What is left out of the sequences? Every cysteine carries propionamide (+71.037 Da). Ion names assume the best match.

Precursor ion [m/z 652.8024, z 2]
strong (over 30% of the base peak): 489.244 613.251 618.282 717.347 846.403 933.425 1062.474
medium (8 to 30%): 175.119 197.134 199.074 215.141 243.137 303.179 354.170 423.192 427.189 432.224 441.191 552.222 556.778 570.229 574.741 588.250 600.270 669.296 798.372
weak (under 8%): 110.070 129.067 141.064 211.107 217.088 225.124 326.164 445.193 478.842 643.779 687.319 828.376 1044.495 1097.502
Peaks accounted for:
y1: 175.119
y2: 303.179
y3: 432.224
y4: 489.244
y5: 618.282
y6: 717.347
y7: 846.403
y8: 933.425
y9: 1062.474
b2: 243.137
b5: 588.250
b6: 687.319
y5-18: 600.270
y7-18: 828.376
b2-18: 225.124
b3-18: 354.170
b4-18: 441.191
b5-18: 570.229
b6-18: 669.296
a2: 215.141
int(ESEV): 445.193
ID: ELESEVEGEQR [near certain]
Calculated mass: 1303.5892 Da
Intensity explained: 77%
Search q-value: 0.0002
Protein: Myosin-7B (LOC127361202, A0A8P4GME8)
Protein positions: 1827-1837

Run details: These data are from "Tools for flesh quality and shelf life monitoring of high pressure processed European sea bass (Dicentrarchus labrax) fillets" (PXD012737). The sample was taken from Dicentrarchus labrax. Recorded for this sample: run type: pooled QC. The peptides result from digestion with trypsin. Source instrument: TripleTOF 5600.